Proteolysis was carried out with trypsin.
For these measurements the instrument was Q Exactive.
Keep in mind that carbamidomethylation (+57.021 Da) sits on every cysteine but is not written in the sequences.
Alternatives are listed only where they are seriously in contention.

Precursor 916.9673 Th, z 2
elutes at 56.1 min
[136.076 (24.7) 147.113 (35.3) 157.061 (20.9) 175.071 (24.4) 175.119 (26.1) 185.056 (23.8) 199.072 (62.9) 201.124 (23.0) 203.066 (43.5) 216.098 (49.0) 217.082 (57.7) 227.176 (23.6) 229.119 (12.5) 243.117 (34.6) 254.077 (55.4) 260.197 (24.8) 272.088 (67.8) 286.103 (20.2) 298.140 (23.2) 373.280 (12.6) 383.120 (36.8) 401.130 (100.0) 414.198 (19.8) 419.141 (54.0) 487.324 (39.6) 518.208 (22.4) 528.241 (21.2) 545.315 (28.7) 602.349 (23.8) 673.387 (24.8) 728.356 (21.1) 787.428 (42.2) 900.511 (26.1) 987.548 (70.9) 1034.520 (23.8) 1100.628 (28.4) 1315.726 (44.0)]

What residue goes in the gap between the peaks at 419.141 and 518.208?
A gap of 99.067 fits valine (V), residue mass 99.068.

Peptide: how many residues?
17 residues in total.

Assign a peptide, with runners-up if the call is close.
#1 DSSEVSQLSLNADNLLK | confident

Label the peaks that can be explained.
147.113 [y1] | 260.197 [y2] | 373.280 [y3] | 487.324 [y4] | 602.349 [y5] | 673.387 [y6] | 787.428 [y7] | 900.511 [y8] | 987.548 [y9] | 1100.628 [y10] | 1315.726 [y12] | 203.066 [b2] | 419.141 [b4] | 518.208 [b5] | 185.056 [b2-18] | 272.088 [b3-18] | 401.130 [b4-18] | 175.071 [a2] | 199.072 [int SE-18] | 201.124 [int LS] | 216.098 [int SQ] | 217.082 [int SE] | 227.176 [int LL] | 229.119 [int EV] | 414.198 [int LNAD]

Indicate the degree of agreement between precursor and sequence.
The mass error is +2.0 ppm, as the calculated m/z is 916.9654.